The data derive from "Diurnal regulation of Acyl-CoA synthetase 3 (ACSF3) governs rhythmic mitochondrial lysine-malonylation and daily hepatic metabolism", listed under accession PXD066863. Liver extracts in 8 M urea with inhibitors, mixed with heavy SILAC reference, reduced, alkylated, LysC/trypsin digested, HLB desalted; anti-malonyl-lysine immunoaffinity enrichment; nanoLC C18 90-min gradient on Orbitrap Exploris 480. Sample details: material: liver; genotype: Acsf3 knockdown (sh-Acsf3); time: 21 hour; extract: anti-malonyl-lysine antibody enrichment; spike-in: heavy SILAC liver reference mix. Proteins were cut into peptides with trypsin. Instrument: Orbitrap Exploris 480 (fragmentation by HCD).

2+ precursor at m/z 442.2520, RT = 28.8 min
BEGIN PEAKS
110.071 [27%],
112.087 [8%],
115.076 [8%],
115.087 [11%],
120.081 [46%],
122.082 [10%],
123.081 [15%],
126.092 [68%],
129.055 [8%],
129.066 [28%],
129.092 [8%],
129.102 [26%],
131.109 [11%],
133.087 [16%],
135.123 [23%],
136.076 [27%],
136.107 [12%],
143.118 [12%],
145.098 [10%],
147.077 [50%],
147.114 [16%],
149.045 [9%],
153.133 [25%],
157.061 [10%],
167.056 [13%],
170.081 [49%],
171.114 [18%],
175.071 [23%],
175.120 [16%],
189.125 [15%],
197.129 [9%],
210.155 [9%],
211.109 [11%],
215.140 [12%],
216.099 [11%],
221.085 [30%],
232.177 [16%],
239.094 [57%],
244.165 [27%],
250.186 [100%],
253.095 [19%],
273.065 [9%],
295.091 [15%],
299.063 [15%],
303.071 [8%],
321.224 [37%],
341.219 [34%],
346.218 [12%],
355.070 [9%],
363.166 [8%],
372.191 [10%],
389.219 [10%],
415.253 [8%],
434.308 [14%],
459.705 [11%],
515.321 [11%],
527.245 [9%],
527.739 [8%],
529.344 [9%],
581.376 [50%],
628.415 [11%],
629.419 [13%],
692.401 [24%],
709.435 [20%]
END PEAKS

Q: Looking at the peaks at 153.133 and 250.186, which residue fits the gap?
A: The two peaks differ by 97.053; this matches proline (P), residue mass 97.053.

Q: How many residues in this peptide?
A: 8 residues in total.

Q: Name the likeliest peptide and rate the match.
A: SSQFLAPK(+6)
Reliability: 99%

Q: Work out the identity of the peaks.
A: 120.081: imm(F) | 135.123: y1-18 | 136.107: y1-17 | 147.077: a2 | 153.133: y1 | 157.061: b2-18 | 175.071: b2 | 232.177: y2-18 | 250.186: y2 | 321.224: y3 | 363.166: internal SQF | 389.219: internal QFL | 434.308: y4 | 581.376: y5 | 692.401: y6-17 | 709.435: y6

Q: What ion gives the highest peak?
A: The annotation at m/z 250.186 is y2, which stands for the last 2 residues (PK), charge 1+.